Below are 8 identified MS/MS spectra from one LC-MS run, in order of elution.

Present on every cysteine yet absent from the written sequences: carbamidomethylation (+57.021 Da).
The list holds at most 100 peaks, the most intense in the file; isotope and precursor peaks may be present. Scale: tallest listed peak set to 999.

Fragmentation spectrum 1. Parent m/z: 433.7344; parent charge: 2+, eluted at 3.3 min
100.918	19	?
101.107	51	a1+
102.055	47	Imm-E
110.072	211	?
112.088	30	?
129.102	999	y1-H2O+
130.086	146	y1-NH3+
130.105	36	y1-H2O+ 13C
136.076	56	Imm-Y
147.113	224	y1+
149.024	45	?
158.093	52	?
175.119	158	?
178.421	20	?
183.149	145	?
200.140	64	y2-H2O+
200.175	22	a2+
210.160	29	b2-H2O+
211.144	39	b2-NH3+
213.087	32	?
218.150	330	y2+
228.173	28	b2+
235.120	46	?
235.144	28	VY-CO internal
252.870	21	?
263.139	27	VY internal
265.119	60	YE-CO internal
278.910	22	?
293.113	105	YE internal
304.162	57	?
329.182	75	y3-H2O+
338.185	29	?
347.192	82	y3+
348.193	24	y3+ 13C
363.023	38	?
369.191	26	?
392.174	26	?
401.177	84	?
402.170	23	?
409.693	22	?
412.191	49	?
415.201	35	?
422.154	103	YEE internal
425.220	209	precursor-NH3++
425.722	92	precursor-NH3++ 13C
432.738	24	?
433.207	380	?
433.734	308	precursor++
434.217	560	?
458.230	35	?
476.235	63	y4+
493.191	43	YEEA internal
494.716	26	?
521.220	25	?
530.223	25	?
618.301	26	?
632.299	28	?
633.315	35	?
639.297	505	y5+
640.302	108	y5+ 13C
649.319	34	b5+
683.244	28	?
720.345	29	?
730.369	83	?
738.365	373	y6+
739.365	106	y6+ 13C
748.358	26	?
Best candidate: KVYEEAK (99%)
Formula: C39H63N9O13
Order not shown by the fragments: none

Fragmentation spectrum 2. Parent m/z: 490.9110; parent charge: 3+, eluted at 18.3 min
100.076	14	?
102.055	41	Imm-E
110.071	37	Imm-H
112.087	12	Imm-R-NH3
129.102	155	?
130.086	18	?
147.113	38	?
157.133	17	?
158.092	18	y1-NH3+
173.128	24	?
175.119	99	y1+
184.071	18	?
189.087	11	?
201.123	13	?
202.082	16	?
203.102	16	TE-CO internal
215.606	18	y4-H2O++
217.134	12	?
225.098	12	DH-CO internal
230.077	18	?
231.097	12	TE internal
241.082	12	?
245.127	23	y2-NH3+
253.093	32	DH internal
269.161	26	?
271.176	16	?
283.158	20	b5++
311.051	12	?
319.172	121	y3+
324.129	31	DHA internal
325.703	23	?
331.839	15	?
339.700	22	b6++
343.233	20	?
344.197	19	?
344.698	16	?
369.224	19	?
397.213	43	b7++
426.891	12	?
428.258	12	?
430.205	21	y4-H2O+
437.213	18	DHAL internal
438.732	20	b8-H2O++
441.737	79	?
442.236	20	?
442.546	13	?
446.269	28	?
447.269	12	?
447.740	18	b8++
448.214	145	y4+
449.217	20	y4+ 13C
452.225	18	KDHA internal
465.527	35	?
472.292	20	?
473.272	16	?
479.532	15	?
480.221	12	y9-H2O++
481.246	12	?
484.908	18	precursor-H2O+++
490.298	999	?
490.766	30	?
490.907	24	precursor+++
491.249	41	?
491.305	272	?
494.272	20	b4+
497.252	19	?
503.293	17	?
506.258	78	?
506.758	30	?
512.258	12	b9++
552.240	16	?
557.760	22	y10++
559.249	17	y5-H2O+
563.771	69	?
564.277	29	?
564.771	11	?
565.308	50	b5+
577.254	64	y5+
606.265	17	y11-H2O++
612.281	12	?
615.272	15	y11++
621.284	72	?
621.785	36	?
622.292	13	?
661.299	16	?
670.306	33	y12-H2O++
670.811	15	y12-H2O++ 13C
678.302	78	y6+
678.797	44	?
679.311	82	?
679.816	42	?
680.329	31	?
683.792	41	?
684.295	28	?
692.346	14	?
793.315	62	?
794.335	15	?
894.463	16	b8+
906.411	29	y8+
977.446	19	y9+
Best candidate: IKDHALDTEEGSR (99%)
Formula: C60H99N19O24
Order not shown by the fragments: I1-K2, G11-S12

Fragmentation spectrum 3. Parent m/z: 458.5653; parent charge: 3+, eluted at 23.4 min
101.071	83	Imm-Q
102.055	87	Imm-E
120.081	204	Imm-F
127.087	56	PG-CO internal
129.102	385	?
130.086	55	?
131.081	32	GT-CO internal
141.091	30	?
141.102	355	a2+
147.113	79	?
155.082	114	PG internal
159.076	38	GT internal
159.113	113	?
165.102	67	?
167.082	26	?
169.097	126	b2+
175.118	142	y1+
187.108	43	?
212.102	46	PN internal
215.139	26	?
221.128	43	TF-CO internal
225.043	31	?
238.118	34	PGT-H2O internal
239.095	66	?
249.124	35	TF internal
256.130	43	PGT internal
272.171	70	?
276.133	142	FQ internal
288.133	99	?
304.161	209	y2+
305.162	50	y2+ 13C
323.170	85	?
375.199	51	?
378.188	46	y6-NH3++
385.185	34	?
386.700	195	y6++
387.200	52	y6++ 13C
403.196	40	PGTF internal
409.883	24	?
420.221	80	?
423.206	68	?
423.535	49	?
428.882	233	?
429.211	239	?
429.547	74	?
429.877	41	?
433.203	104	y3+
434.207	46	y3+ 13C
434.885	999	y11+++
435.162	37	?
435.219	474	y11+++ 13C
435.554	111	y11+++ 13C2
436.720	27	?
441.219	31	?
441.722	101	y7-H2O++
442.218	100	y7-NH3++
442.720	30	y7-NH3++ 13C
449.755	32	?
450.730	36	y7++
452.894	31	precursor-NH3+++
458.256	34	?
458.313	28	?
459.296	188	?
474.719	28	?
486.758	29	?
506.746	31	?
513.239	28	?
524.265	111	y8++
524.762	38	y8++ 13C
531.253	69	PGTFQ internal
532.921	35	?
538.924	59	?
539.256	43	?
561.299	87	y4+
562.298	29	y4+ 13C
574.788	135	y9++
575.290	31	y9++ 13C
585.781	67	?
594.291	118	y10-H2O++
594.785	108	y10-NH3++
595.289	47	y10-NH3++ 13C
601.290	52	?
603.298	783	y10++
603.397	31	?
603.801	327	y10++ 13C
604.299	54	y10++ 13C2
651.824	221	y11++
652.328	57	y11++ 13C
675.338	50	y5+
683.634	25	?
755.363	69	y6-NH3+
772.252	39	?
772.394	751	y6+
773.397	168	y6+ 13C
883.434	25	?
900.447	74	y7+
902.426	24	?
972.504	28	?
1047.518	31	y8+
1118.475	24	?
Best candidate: APGTFQPNKEER (99%)
Formula: C59H92N18O20
Order not shown by the fragments: none

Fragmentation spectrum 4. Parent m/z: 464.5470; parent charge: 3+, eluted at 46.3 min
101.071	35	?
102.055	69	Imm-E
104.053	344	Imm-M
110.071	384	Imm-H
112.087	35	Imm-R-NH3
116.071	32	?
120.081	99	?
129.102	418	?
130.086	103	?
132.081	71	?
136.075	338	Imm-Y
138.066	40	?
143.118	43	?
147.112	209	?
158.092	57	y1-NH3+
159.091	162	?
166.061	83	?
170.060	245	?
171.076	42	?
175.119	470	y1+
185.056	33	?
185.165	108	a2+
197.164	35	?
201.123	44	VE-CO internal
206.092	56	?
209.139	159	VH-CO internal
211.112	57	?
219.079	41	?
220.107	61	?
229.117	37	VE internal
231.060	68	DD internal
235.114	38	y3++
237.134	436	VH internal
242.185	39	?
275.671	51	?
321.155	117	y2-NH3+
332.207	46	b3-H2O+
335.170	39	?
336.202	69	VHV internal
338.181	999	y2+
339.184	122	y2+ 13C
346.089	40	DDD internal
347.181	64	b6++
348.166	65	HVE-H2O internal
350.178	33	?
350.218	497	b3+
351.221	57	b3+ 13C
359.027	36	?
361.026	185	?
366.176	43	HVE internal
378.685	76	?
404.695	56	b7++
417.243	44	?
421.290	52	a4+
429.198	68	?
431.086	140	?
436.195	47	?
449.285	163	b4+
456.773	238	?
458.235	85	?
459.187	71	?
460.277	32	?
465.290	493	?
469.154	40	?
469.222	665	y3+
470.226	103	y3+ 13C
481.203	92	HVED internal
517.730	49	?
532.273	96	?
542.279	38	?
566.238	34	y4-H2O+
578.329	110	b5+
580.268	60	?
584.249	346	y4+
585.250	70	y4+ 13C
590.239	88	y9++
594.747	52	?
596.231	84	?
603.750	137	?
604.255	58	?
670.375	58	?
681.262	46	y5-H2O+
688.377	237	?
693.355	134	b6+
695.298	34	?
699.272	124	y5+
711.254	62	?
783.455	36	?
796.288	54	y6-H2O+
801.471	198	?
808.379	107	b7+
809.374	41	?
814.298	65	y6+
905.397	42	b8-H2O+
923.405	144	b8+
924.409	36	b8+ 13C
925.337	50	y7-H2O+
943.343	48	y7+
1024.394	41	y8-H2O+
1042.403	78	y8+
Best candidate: LVHVEDDDMYR (99%)
Formula: C59H90N16O21S
Order not shown by the fragments: L1-V2
Apparently also in the isolation window: KLDIEAIK, 2+, precursor 465.29. Ions: 147.112 [y1+]; 242.185 [b2+]; 460.277 [y4+]; 670.375 [b6+]; 783.455 [b7+]; 801.471 [y7+]

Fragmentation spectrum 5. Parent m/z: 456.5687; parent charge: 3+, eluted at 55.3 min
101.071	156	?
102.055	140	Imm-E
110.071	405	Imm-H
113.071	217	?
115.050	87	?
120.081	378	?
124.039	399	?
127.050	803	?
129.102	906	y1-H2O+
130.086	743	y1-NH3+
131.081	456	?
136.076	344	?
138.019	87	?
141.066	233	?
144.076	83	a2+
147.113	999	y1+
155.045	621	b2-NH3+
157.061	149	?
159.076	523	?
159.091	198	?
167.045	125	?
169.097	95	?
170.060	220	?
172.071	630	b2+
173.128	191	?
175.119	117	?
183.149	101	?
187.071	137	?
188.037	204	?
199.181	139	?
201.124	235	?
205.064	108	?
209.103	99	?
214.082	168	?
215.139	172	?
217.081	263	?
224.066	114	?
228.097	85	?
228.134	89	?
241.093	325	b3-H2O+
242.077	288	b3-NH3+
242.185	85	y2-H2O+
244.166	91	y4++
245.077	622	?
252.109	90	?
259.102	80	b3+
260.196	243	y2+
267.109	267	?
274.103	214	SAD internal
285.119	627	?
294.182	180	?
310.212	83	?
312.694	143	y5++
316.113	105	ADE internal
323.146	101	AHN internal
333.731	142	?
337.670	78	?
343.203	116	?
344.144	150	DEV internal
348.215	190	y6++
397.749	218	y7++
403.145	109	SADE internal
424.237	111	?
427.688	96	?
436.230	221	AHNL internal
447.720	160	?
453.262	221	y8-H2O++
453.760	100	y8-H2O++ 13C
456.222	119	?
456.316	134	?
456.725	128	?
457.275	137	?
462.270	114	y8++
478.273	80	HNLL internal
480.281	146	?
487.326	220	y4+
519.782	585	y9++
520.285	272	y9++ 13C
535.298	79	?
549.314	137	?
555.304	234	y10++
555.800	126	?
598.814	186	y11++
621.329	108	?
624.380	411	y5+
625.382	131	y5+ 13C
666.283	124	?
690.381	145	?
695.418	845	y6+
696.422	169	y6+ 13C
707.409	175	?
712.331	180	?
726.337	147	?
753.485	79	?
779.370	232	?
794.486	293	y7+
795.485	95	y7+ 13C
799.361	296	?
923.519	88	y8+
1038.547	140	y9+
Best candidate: GNSADEVAHNLLK (99%)
Formula: C57H94N18O21
Order not shown by the fragments: G1-N2, N10-L11

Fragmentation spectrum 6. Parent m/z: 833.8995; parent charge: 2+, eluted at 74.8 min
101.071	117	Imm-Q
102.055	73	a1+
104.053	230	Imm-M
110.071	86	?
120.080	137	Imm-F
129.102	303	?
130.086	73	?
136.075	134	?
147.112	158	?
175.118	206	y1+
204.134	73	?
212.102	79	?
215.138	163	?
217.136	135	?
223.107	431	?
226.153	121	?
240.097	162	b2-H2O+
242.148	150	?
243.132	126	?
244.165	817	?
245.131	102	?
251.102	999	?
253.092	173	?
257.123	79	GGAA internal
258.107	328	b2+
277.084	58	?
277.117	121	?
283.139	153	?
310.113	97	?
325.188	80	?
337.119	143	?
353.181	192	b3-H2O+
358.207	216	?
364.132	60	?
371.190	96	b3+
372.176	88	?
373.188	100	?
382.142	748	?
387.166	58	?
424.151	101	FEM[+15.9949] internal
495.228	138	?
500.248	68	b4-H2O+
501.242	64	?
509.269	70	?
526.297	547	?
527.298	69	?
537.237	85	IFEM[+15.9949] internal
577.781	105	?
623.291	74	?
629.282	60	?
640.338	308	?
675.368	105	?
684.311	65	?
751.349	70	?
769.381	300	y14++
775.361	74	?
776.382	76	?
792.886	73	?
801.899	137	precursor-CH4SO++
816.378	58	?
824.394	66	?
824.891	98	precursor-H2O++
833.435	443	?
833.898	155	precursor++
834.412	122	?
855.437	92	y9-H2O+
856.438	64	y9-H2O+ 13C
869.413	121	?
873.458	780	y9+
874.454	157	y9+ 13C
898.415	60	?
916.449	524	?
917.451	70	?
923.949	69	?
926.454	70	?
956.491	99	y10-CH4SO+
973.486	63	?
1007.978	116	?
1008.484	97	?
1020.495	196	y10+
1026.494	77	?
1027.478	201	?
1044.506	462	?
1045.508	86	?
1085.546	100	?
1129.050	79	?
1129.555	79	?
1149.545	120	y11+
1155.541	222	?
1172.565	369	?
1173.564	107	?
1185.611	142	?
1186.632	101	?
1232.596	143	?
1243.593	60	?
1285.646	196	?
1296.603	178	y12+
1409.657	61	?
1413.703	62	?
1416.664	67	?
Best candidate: EQIFEM[+15.9949]PTGGAAIMR (99%)
Formula: C71H115N19O23S2
Order not shown by the fragments: P7-M14

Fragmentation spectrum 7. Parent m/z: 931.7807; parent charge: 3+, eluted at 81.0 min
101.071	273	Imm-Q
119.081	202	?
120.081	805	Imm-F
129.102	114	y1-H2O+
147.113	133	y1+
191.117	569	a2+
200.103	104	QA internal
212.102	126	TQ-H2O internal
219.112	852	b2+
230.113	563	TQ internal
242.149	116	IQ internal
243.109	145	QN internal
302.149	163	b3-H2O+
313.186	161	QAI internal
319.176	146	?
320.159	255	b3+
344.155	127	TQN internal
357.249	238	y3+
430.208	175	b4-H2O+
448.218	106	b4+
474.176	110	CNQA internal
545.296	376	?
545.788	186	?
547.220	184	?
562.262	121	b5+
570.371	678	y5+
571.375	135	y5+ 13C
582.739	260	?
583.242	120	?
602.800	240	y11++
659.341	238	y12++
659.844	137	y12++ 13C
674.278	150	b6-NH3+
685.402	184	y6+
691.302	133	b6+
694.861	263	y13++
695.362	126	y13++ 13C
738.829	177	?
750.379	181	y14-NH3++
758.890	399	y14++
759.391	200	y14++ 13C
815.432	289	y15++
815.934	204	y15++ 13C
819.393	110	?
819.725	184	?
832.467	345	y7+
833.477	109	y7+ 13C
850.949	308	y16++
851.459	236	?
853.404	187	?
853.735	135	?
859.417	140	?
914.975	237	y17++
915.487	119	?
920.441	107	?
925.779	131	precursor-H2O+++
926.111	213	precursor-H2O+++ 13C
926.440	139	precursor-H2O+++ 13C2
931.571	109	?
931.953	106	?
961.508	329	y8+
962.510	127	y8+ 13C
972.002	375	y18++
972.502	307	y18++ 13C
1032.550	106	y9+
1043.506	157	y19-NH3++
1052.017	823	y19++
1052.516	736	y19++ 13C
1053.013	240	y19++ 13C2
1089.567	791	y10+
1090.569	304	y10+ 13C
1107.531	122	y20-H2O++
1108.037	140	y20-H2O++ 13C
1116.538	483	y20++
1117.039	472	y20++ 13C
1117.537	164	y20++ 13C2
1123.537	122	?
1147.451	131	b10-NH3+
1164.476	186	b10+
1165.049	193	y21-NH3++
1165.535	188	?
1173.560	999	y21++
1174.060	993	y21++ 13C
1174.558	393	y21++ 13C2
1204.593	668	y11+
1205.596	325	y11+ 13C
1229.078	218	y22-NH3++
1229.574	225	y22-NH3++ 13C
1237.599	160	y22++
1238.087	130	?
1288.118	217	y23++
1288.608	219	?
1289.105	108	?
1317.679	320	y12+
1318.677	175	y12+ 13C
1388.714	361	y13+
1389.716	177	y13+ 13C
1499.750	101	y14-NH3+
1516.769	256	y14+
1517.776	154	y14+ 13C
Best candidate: FATQNECNQAIQALDGAEFDGRPLK (99%)
Formula: C119H185N35O41S
From protein: RRM domain-containing protein (Mp_3g24820, A0AAF6B4H0)
Position in protein: 245-269
Order not shown by the fragments: F1-A2, G21-R22, P23-L24

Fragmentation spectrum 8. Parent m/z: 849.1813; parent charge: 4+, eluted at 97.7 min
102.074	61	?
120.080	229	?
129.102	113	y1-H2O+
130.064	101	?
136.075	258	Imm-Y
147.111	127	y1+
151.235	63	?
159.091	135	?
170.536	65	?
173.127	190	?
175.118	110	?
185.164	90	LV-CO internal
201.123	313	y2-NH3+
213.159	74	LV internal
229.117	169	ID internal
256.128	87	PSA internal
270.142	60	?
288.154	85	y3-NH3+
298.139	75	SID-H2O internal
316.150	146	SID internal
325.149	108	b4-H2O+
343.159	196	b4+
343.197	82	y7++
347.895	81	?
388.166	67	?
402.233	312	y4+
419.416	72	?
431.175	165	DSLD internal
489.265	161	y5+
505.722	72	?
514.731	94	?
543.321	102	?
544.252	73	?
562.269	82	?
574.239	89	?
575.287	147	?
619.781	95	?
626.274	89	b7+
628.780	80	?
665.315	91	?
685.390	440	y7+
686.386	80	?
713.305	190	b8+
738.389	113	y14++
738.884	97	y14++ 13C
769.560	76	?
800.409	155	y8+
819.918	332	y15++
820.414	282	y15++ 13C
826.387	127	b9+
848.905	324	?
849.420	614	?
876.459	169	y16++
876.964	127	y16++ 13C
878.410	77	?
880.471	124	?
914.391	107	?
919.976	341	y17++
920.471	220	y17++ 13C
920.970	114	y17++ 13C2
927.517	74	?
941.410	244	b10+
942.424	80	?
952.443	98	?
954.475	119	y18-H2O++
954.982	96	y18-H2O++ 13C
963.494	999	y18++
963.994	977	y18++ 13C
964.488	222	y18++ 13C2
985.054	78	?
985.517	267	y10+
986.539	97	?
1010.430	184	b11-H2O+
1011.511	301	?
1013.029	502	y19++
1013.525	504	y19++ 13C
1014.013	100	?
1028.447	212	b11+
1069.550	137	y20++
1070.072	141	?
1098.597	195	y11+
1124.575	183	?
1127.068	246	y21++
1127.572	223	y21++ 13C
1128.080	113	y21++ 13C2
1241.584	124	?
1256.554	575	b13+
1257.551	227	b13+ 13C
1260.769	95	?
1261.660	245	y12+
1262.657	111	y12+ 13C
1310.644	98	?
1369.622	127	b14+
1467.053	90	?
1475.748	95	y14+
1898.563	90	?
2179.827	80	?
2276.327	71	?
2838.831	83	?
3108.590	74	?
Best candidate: SPSAPDASIDSLDLVSSLYDVYLGKDPVSPSAK (90%); alternatively PSSAPDASIDSLDLVSSLYDVYLGKDPVSPSAK (10%)
Formula: C150H237N35O54
Order not shown by the fragments: S1-A4, P5-A7, D20-V21, G24-K25, P27-V28, P30-A32

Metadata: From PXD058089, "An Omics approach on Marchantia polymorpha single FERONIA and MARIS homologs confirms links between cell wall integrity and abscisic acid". Source organism: Marchantia polymorpha. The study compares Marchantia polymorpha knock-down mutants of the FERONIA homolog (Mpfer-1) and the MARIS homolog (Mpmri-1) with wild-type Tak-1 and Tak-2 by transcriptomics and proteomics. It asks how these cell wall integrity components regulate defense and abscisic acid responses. Conditions of this sample: run type: fraction series; material: thallus with rhizoids; pooled conditions: Tak-1, Tak-2, Mpfer-1, Mpmri-1; extract: strong cation exchange fractionation; fraction: SCX fraction 8. Cleavage enzyme: trypsin. The measurements used Q Exactive Plus as the mass spectrometer and HCD for fragmentation.